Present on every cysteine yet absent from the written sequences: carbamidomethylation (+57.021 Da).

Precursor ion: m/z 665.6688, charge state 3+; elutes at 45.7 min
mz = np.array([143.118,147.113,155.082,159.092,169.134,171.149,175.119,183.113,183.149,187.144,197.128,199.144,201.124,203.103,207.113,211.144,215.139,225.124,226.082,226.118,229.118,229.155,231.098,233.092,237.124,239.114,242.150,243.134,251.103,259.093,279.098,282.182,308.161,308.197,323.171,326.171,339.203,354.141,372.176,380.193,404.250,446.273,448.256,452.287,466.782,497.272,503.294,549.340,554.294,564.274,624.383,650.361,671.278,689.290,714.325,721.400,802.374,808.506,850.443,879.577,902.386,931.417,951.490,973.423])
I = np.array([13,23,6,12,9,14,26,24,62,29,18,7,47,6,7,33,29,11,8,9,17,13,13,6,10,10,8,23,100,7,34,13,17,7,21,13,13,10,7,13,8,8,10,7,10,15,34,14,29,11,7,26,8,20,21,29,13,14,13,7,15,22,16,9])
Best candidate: HTYDTALEITEAFGSAIR (0.99)
Formula: C88H135N23O30 | Precursor mass error: +5.0 ppm | Cleavages seen: 11 of 17 | Observed mass: 1993.985 Da
Fragment assignments:
ion	m/z
y1	175.119
y4	446.273
y5	503.294
y6	650.361
y7	721.400
y8	850.443
y9	951.490
b2	239.114
b6	689.290
b7	802.374
b8	931.417
b6-H2O	671.278
b10-H2O++	564.274

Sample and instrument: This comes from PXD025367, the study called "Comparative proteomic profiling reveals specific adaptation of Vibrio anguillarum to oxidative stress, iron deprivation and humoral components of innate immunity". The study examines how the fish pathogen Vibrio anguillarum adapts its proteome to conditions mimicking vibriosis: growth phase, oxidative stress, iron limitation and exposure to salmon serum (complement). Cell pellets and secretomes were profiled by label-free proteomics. Recorded for this sample: organism: Vibrio anguillarum. The proteins underwent trypsin digestion. Acquisition: HCD on Q Exactive.